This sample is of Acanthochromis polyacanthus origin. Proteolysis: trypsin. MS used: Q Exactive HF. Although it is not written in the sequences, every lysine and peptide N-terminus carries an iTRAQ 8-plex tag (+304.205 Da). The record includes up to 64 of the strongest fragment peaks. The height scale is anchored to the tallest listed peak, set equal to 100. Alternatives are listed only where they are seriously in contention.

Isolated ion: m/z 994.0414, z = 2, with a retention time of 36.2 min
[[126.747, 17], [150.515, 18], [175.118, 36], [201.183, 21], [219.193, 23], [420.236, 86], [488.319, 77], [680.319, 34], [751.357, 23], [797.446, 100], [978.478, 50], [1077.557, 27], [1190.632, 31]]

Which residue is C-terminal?
Arginine, R.

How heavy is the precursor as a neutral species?
In daltons, 1986.068, from (m/z − 1.00728) × 2.

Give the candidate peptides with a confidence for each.
DMEALNVLPPDVLTR, near certain, 99%

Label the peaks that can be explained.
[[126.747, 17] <unknown>, [150.515, 18] <unknown>, [175.118, 36] <y1>, [201.183, 21] <unknown>, [219.193, 23] <unknown>, [420.236, 86] <b1>, [488.319, 77] <y4>, [680.319, 34] <b3>, [751.357, 23] <b4>, [797.446, 100] <y7>, [978.478, 50] <b6>, [1077.557, 27] <b7>, [1190.632, 31] <b8>]

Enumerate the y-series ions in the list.
y1, y4 and y7.

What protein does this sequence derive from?
Cysteine--tRNA ligase, cytoplasmic (A0A3Q1EVI1), residues 296 to 310; it is shared, with other genes numbering 2.